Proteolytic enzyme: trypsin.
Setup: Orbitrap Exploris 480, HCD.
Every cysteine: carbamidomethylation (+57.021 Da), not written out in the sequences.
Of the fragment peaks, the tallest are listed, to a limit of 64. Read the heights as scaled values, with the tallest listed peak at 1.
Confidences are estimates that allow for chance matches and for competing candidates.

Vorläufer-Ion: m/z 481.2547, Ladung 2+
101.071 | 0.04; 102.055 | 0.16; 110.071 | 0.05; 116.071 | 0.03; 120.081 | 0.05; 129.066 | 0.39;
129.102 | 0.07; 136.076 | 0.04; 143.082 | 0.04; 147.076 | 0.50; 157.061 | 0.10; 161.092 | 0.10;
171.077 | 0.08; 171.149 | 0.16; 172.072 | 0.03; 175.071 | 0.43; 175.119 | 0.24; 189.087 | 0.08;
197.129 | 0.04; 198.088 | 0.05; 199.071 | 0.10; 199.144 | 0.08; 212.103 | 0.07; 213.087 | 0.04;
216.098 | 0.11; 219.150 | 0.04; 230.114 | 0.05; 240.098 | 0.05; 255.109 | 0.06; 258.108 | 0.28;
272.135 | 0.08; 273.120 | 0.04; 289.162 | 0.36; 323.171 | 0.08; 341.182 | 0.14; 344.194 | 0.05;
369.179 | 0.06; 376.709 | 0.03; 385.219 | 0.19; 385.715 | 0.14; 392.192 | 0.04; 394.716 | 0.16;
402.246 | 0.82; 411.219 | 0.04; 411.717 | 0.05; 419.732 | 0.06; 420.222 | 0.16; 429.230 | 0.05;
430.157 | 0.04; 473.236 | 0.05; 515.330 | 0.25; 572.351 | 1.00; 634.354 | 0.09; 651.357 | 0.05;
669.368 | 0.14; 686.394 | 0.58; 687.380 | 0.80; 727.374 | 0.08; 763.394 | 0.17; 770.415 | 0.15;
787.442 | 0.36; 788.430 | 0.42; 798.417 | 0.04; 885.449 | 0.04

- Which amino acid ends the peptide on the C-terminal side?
  Arginine, i.e. R.

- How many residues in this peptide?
  Peptide length = 9 residues.

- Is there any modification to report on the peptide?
  No modifications to list.

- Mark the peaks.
  175.119	y1 +R
289.162	y2 +N
402.246	y3 +I
515.330	y4 +L
572.351	y5 +G
686.394	y6 +N
787.442	y7 +T
175.071	b2 +SS
272.135	y2-NH3
385.219	y3-NH3
669.368	y6-NH3
770.415	y7-NH3
385.715	y7-NH3(2+)
429.230	y8-NH3(2+)
157.061	b2-H2O
258.108	b3-H2O
430.157	b5-NH3
147.076	a2
161.092	ST-CO internal
171.077	ST-H2O internal
172.072	NG internal
189.087	ST internal
198.088	TN-H2O internal
216.098	TN internal
255.109	TNG-H2O internal
273.120	TNG internal

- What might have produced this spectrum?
  SSTNGLINR
Conf.: 99%